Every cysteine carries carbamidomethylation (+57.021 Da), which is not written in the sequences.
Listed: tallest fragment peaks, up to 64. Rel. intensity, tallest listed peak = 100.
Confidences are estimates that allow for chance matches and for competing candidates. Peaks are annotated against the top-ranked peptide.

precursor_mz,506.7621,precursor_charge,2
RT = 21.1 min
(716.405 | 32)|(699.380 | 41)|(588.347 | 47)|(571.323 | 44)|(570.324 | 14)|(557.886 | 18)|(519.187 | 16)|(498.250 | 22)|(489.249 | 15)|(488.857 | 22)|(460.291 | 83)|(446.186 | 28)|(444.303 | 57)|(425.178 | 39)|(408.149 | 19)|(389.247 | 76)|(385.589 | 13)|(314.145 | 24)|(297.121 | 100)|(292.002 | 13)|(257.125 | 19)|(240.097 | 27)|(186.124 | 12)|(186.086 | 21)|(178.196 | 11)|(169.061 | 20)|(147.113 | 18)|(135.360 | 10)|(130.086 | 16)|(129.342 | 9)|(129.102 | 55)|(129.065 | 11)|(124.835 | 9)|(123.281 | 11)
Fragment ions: 147.113 = y(1) +K, 389.247 = y(4) +GGK, 460.291 = y(5) +A, 588.347 = y(6) +Q, 716.405 = y(7) +Q, 169.061 = b(2) +[Gln->pyro-Glu]-QG, 297.121 = b(3) +Q, 425.178 = b(4) +Q, 129.102 = y(1)-H2O, 130.086 = y(1)-NH3, 571.323 = y(6)-NH3, 699.380 = y(7)-NH3, 408.149 = b(4)-NH3, 498.250 = precursor-NH3^2, 129.065 = internal AG, 186.086 = internal GQ, 186.124 = internal GK, 257.125 = internal QQ, 314.145 = internal GQQ
Match: [Gln->pyro-Glu]-QGQQQAGGKK (confidence 0.99)
Modifications: cyclisation to pyroglutamate on the N-terminus; Molecular formula: C41H69N15O15; Mass error: -0.1 ppm; Intensity explained: 72%; Cleavages seen: 6 of 9; Neutral mass: 1011.510 Da

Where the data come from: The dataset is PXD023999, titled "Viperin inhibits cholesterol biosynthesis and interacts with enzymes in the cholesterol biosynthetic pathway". Species of origin: Homo sapiens. Sample details: strain: HEK293T; material: cells; genotype: 3x-FLAG-viperin overexpression; treatment: anti-FLAG pull-down; extract: anti-FLAG immunoprecipitation. Proteolysis was carried out with trypsin. Tandem mass spectra were obtained on Orbitrap Fusion by means of HCD fragmentation.